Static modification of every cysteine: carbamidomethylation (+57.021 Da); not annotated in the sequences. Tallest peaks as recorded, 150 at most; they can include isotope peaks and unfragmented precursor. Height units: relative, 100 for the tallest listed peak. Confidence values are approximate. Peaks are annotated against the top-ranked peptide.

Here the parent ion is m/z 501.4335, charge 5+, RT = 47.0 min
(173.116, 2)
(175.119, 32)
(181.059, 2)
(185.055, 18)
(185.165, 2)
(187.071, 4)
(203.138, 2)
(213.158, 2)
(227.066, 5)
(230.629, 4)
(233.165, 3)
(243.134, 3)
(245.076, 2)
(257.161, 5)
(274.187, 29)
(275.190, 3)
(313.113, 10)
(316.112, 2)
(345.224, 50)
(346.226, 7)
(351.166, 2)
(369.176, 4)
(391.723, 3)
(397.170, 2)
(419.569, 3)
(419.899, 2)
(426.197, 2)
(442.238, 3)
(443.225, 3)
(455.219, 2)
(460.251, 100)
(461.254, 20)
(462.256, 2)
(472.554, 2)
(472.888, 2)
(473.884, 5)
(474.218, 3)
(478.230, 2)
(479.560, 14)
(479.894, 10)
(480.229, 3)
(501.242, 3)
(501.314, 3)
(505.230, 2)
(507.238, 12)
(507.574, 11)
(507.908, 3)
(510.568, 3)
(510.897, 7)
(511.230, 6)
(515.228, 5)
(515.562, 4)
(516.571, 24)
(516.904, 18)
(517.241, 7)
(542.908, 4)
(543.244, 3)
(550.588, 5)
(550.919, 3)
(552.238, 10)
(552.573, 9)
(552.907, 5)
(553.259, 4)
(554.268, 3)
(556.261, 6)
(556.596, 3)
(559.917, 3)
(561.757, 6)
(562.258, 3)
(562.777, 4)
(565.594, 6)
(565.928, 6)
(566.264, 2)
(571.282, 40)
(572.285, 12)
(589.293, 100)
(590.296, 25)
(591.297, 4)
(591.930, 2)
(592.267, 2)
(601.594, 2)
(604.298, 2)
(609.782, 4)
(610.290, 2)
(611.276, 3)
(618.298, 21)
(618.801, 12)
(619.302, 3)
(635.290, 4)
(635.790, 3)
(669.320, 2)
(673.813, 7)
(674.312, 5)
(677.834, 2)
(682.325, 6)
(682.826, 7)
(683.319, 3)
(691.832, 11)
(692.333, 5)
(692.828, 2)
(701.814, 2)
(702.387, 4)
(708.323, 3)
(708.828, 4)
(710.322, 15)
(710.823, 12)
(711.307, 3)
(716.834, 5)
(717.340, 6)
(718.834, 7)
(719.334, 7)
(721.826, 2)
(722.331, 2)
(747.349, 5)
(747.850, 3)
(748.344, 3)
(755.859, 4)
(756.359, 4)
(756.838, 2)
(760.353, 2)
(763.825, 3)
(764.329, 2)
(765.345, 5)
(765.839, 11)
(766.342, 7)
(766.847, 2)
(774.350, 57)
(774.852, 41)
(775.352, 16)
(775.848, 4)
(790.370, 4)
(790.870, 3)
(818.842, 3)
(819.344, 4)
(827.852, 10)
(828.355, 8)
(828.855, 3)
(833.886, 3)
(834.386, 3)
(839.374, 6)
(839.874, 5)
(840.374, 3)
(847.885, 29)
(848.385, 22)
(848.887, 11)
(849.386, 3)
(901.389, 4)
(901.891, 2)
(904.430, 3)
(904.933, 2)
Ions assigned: y1 +R at 175.119, y2 +V at 274.187, y3 +A at 345.224, y3 2+ at 173.116, y4 +D at 460.251, y4 2+ at 230.629, y5 +E at 589.293, b12 2+ at 763.825, b13 2+ +Q at 827.852, b13 3+ at 552.238, b14 2+ +F at 901.389, y2-NH3 at 257.161, y4-H2O at 442.238, y4-NH3 at 443.225, y5-H2O at 571.282, b13-H2O 2+ at 818.842, b13-NH3 2+ at 819.344, internal DA at 187.071, internal ED-H2O at 227.066, internal LE at 243.134, internal ED at 245.076, internal EDA at 316.112, internal FLED at 505.230, y2 13C at 275.190, y3 13C at 346.226, y4 13C at 461.254, y4 13C2 at 462.256, b13 3+ 13C at 552.573, b13 3+ 13C2 at 552.907, y5-H2O 13C at 572.285, y5 13C at 590.296, y5 13C2 at 591.297, b12 2+ 13C at 764.329, b13 2+ 13C at 828.355, b13 2+ 13C2 at 828.855, b14 2+ 13C at 901.891
Leading candidate: DCQLNAH[Oxidation]KDHQYQFLEDAVR, 0.20; else DCQLNAHKDH[Oxidation]QYQFLEDAVR, 0.20
The site of the modification is ambiguous.

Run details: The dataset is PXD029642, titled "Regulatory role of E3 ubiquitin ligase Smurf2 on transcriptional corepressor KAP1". Origin (species): Homo sapiens. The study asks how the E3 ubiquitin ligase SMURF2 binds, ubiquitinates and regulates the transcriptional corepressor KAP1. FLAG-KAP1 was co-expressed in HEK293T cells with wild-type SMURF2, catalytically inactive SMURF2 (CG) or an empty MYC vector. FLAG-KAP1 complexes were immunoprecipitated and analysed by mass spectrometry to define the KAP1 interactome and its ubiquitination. Sample details: strain: HEK293T; material: cells; genotype: FLAG-KAP1 overexpression. Protease for the digest: trypsin. Instrument: Q Exactive (fragmentation by HCD).